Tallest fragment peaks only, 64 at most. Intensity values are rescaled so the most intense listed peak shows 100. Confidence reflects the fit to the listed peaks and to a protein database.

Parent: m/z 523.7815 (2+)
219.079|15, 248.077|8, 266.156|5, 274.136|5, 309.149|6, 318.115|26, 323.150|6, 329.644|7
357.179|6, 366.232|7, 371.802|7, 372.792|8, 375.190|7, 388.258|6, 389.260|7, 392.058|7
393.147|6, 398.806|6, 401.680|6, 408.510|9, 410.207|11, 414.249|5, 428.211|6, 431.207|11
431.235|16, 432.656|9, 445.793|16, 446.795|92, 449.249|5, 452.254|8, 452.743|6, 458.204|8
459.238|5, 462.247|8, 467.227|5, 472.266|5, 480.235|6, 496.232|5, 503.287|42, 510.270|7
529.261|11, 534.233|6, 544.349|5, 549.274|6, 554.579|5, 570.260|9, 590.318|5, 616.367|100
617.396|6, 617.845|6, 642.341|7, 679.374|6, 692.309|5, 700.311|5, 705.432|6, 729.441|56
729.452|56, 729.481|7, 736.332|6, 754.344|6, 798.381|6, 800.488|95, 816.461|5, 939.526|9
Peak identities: a2 at 219.08, b3 at 318.12, internal IDAG at 357.18, y4 at 388.26, y5 at 503.29, y6 at 616.37, y7 at 729.45, y8 at 800.49
Peptide matches: {"DMAIIDAGLK": "near certain, 99%"}
PTMs: none
Molecular formula: C45H79N11O15S
Theoretical neutral mass: 1045.5478 Da
Precursor error: +0.6 ppm
Bonds covered: 5 of 9
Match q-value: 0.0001
Protein match: 30S ribosomal protein S1 (rpsA, Q57FY6)
Taxon: Brucella abortus
Order not shown by the fragments: D1-M2, A7-K10

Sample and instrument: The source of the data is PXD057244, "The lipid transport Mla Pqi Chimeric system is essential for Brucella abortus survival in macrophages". Source species: Brucella abortus. Experimental condition: material: cell lysate; extract: Strep-tag affinity pull-down of MpcA (MagStrep XT beads). Digestion enzyme: trypsin. The peptides were measured on timsTOF Pro.